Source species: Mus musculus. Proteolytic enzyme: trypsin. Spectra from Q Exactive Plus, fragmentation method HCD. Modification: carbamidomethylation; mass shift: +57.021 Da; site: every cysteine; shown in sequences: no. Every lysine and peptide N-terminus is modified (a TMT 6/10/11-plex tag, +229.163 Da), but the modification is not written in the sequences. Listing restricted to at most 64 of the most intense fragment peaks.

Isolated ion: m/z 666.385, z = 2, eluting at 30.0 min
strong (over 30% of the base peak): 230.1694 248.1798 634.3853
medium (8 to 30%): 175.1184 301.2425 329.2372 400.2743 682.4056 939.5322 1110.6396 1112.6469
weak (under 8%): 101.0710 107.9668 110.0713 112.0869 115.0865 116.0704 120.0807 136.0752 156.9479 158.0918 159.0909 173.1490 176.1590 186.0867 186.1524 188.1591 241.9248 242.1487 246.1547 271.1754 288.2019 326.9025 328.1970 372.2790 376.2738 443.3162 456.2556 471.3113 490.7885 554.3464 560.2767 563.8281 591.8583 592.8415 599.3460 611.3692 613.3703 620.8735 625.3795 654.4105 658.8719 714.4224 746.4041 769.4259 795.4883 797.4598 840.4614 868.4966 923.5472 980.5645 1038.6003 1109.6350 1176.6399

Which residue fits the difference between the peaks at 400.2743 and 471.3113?
The distance between the peaks is 71.0370, which fits the residue mass of alanine (A), 71.0371.

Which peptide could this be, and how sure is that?
VAAM(+15.99)GALQGLR
Assignment confidence: 0.99
Alternatives: none

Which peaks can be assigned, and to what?
ion	m/z
Q immonium	101.07
R-NH3 immonium	112.09
y1-NH3	158.09
y1	175.12
tag ion	230.17
int GAL	242.15
y2-NH3	271.18
y2	288.20
a1	301.24
y3-NH3	328.20
b1	329.24
a2	372.28
b2	400.27
a3	443.32
y4-NH3	456.26
b3	471.31
b4-CH4SO	554.35
b5-CH4SO	611.37
precursor-CH4SO^2	634.39
b6-CH4SO	682.41
y7	714.42
b6	746.40
b7-CH4SO	795.49
y8-CH4SO	797.46
y9-CH4SO	868.50
b8-CH4SO	923.55
y10-CH4SO	939.53
b9-CH4SO	980.56